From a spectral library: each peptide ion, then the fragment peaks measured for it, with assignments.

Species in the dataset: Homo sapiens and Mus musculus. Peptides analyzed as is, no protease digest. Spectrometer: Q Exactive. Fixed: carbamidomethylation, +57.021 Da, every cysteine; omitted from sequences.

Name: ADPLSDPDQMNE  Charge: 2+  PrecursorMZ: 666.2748
-----
101.0701 ... 12 Imm-Q
102.0552 ... 25 Imm-E
104.0532 ... 30 Imm-M
110.0718 ... 11
115.0867 ... 10
116.0707 ... 6
118.0861 ... 11
120.0808 ... 20
129.1023 ... 50
130.0497 ... 11 y1-H2O
133.0431 ... 6
133.0606 ... 5
136.0757 ... 24
148.0601 ... 29 y1
159.0760 ... 13 a2
159.1123 ... 6
173.1284 ... 15
178.0525 ... 6
183.1488 ... 46
185.0550 ... 7
185.0923 ... 8
187.0711 ... 14 b2
187.1072 ... 7
201.1234 ... 8
203.0663 ... 13
205.1181 ... 21
211.1436 ... 34
213.0864 ... 16
226.0818 ... 7
226.1184 ... 5
228.0500 ... 12
230.1136 ... 7
244.0926 ... 14 y2-H2O
245.0765 ... 33 y2-NH3
246.0909 ... 13
262.1030 ... 43 y2
280.1656 ... 10 int(PLS-H2O)
281.1238 ... 11
282.1074 ... 5
284.1236 ... 46 b3
298.1757 ... 22 int(PLS)
313.1472 ... 7
326.1698 ... 8 int(DPL)
341.1451 ... 56 int(PDQ)
355.0694 ... 6
358.1052 ... 7
359.0276 ... 30
369.2122 ... 20 a4
375.1309 ... 5 y3-H2O
376.1170 ... 11 y3-NH3
393.1420 ... 11 y3
395.1920 ... 31
397.2086 ... 21 b4
413.2030 ... 100 int(DPLS)
429.0873 ... 9
444.1901 ... 6
456.1708 ... 14 int(DPDQ)
466.2279 ... 6 b5-H2O
472.1862 ... 21 int(PDQM)
484.2402 ... 21 b5
509.2584 ... 5
511.2162 ... 4
521.2025 ... 5 y4
525.1931 ... 5
527.2073 ... 6
543.2017 ... 10
569.2001 ... 8
581.2554 ... 10 b6-H2O
586.2274 ... 11 int(PDQMN)
587.2125 ... 24
599.2651 ... 13 b6
600.3152 ... 8
625.2803 ... 18 int(PLSDPD)
642.3102 ... 6
655.8275 ... 5
663.3365 ... 6
663.5034 ... 6
674.2445 ... 10
702.2393 ... 6
712.7550 ... 4
716.2526 ... 17 y6-NH3
733.2806 ... 64 y6
735.7640 ... 5
741.3766 ... 6
753.3407 ... 32
770.3782 ... 5
790.1923 ... 6
831.2792 ... 6 y7-NH3
848.3030 ... 9 y7
884.3778 ... 13
891.4576 ... 5
918.3136 ... 5 y8-NH3
939.4006 ... 22 b9
999.4064 ... 11
1070.4421 ... 9 b10
1145.5376 ... 4
1146.5645 ... 7
1293.6385 ... 8
1301.9790 ... 10
1791.8551 ... 10
-----
Reliability: high